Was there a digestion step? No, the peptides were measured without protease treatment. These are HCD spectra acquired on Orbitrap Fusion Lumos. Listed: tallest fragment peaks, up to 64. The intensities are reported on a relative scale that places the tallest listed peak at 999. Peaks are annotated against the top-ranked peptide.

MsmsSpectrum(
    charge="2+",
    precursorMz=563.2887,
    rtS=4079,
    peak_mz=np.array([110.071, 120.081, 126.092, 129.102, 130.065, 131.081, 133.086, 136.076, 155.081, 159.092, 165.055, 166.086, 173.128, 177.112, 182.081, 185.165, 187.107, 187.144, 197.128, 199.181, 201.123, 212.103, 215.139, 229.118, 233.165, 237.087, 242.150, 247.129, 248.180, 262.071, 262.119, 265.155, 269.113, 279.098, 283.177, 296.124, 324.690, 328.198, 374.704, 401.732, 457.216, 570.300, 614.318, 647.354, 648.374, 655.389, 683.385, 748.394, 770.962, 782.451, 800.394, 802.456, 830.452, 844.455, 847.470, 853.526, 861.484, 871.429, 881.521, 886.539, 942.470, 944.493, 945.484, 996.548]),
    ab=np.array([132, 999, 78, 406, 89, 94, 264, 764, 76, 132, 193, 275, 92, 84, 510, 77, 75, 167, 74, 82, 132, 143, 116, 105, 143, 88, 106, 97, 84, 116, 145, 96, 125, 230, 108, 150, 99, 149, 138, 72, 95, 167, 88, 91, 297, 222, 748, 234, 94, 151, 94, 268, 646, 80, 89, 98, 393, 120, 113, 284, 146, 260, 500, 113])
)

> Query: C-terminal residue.
Tyrosine, written Y.

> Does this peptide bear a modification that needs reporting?
No.

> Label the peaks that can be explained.
- 182.081: y1 +Y
- 296.124: y2 +N
- 457.216: b4
- 570.300: b5 +L
- 683.385: b6 +L
- 830.452: b7 +F
- 944.493: b8 +N
- 279.098: y2-NH3
- 655.389: a6
- 802.456: a7
- 120.081: F immonium
- 136.076: Y immonium

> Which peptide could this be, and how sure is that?
GQRDLLFNY
Reliability: 0.99

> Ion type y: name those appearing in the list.
y1 and y2.

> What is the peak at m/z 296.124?
The identity of the m/z 296.124 peak is y2: the last 2 residues (NY), charge 1+.

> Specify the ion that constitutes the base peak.
m/z 120.081: F immonium, the immonium ion of phenylalanine.